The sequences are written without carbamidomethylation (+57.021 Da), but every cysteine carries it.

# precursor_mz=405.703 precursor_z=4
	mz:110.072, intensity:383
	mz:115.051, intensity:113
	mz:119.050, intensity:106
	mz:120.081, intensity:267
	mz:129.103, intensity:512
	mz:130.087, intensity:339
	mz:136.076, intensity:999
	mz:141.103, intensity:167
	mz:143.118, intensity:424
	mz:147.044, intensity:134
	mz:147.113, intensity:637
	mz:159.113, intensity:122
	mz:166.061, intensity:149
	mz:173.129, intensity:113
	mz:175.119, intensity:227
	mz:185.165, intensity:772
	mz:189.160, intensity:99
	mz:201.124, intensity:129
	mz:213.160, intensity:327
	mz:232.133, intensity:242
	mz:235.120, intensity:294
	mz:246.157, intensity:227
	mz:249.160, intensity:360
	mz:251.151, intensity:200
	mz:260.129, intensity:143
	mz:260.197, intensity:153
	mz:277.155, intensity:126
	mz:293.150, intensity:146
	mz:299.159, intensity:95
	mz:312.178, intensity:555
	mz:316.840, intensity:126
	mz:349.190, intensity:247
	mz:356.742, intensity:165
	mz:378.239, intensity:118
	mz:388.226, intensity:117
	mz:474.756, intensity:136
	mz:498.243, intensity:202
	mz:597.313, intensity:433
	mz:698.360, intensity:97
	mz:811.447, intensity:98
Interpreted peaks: y1 147.113 | y2 260.197 | y1-H2O 129.103 | y1-NH3 130.087 | H immonium 110.072 | Y immonium 136.076
Peptide candidates:
* YNDLEK[GG]HVCSIK - 0.60
* something else - 0.40
Precursor neutral mass: 1618.783 Da

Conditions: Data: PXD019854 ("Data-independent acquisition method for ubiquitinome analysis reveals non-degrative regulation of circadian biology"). The sample derives from Homo sapiens. Sample details: strain: U2OS; material: cells; treatment: MG132 (proteasome inhibitor); dose: 10 µM; time: 4 h; medium: DMEM with 10% fetal bovine serum; extract: diGly (K-ε-GG) antibody enrichment; fraction: pool P2. Protease: trypsin. These are HCD spectra acquired on Q Exactive.